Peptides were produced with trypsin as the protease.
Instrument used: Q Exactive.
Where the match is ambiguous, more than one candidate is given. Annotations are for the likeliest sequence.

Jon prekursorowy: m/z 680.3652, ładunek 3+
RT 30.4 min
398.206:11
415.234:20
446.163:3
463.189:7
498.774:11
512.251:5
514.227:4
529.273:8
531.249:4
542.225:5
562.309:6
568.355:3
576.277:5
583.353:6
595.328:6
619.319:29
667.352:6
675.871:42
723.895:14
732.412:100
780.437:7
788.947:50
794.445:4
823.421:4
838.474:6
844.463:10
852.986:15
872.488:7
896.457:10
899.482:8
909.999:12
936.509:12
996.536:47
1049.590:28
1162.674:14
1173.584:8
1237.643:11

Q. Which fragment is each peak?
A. 398.21 is y4-NH3+, 415.23 is y4+, 446.16 is b4-NH3+, 463.19 is b4+, 512.25 is y5-NH3+, 529.27 is y5+, 562.31 is y11++, 576.28 is b5+, 619.32 is y12++, 667.35 is y13-NH3++, 675.87 is y13++, 723.90 is y14-NH3++, 732.41 is y14++, 780.44 is y15-NH3++, 788.95 is y15++, 844.46 is y16-NH3++, 852.99 is y16++, 896.46 is y9+, 910.00 is y17++, 1237.64 is y12+

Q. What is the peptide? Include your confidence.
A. GYNQILLNARPNGVNPNGK
Probability correct: 99%

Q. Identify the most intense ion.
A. The identity of the m/z 732.412 peak is y14++: the last 14 residues (LLNARPNGVNPNGK), charge 2+.

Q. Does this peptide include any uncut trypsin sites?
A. No missed cleavages.

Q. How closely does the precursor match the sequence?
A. m/z calculated: 680.3642. Resulting error: +1.4 ppm.